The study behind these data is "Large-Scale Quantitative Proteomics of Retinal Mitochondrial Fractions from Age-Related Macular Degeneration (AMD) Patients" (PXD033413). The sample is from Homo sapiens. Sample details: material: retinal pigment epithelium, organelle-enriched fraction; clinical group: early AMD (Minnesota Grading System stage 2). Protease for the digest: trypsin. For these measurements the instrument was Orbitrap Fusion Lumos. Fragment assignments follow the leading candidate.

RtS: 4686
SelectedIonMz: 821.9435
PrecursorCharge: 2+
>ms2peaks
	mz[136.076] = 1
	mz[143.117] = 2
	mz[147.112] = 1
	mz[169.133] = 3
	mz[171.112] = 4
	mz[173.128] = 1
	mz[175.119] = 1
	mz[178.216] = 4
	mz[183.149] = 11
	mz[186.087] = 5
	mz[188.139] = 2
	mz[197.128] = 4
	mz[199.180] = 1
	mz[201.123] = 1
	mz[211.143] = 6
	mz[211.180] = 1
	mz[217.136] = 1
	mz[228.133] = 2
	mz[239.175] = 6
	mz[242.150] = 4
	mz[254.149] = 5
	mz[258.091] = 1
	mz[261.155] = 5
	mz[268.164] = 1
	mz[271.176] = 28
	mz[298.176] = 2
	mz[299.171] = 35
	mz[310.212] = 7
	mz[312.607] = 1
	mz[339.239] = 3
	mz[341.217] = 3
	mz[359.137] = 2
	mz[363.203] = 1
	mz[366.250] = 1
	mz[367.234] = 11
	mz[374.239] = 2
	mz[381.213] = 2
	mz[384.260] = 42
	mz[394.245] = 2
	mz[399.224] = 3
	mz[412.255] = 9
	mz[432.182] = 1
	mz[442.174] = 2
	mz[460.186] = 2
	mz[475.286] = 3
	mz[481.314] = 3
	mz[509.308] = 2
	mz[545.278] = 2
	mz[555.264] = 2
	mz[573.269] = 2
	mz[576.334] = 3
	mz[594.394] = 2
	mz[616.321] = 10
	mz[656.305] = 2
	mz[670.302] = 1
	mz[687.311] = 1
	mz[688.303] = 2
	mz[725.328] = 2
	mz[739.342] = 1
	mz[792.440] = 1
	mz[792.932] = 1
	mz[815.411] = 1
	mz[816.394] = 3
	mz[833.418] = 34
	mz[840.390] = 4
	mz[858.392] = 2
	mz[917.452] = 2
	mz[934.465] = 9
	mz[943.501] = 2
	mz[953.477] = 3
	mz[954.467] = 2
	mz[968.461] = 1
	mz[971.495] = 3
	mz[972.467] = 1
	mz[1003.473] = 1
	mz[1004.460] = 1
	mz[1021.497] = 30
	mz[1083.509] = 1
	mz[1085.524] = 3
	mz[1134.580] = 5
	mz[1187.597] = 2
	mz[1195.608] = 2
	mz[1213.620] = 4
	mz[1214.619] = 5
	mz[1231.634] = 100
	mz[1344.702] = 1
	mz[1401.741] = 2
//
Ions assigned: y1 (147.112) | y2 (261.155) | y3 (374.239) | y4 (475.286) | y5 (576.334) | y7 (833.418) | y8 (934.465) | y9 (1021.497) | y10 (1134.580) | y11 (1231.634) | y11(2+) (616.321) | y13 (1401.741) | b2 (171.112) | b3 (242.150) | b4 (299.171) | b5 (412.255) | b6 (509.308) | y7-H2O (815.411) | y7-NH3 (816.394) | y11-H2O (1213.620) | b5-H2O (394.245) | a2 (143.117) | a4 (271.176) | a5 (384.260) | a6 (481.314) | int. IS-CO (173.128) | int. LP-CO (183.149) | int. GAG (186.087) | int. IS (201.123) | int. LP (211.143) | int. IN (228.133) | int. PC(cam) (258.091) | int. GLP (268.164) | int. PIS (298.176) | int. TPC(cam) (359.137) | int. PIST (399.224) | int. TPC(cam)T (460.186) | int. PC(cam)TTI (573.269) | int. PISTPC(cam) (656.305) | int. PC(cam)TTIN (687.311) | y11-H2O+i (1214.619)
Interpretation: LGAGLPISTPC(cam)TTINK
Confidence in the match: 99%
Mods: carbamidomethylation on C11 | Chemical formula: C71H123N19O23S | Monoisotopic mass: 1641.8760 Da | Precursor mass error: -2.2 ppm | Share of listed intensity explained: 78% | Bonds covered: 13 of 15 | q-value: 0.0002 | Specificity: one end was not made by the enzyme | Order not fixed by the main ion series: L1-G2, P10-C11